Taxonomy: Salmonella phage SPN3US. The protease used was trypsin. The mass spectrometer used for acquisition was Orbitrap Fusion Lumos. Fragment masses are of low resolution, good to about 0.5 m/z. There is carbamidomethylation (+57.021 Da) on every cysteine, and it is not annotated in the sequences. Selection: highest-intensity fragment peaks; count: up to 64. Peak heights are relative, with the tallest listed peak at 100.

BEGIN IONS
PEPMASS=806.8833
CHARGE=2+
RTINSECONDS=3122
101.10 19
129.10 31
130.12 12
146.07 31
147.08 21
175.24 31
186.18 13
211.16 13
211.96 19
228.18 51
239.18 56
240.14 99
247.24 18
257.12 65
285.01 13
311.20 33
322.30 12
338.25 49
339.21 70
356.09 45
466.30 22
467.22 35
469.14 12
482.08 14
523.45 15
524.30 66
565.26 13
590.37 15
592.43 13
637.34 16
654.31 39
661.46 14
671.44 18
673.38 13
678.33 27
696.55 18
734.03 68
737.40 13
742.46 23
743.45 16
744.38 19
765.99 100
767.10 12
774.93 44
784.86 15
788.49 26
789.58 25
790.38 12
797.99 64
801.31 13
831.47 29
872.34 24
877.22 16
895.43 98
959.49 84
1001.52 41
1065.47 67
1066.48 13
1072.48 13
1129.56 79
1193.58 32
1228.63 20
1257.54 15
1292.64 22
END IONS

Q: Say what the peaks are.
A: 101.10 (a1) | 175.24 (y1) | 239.18 (b2-H2O) | 240.14 (b2-NH3) | 257.12 (b2) | 322.30 (y2) | 338.25 (b3-H2O) | 339.21 (b3-NH3) | 356.09 (b3) | 466.30 (b4-H2O) | 467.22 (b4-NH3) | 469.14 (y3) | 524.30 (b5-NH3) | 565.26 (y10++) | 637.34 (b6-NH3 or y5-NH3) | 654.31 (y5) | 797.99 (parent-H2O++) | 801.31 (y6) | 872.34 (y7) | 959.49 (y8 or b9) | 1072.48 (y9) | 1129.56 (y10) | 1257.54 (y11)

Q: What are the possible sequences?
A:
- QQVQGLSAM[+15.9949]GQM[+15.9949]FR 99%